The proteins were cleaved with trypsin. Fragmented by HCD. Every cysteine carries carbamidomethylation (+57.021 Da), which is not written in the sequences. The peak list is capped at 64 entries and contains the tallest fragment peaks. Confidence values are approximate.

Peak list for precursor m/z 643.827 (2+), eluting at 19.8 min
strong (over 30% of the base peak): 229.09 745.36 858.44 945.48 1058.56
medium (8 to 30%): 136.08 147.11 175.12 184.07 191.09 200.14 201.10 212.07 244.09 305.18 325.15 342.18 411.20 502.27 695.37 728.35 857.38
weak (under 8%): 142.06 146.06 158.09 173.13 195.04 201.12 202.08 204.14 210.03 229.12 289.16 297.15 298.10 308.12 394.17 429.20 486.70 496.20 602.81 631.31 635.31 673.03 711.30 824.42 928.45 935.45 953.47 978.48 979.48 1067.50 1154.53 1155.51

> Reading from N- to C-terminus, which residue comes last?
Arginine, symbol R.

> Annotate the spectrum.
175.12 → y1
289.16 → y2
502.27 → y4
631.31 → y5
745.36 → y6
858.44 → y7
945.48 → y8
1058.56 → y9
229.09 → b2
342.18 → b3
158.09 → y1-NH3
928.45 → y8-NH3
212.07 → b2-NH3
325.15 → b3-NH3
411.20 → b4-H2O
201.10 → a2
635.31 → prec-NH3++
173.13 → internal LS-CO
201.12 → internal LS
244.09 → internal NE

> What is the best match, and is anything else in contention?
{"NNLSINENVNR": "very strong, 99%"}

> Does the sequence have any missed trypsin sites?
None present.

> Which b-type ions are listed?
b2 and b3.

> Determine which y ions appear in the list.
y1, y2, y4, y5, y6, y7, y8 and y9.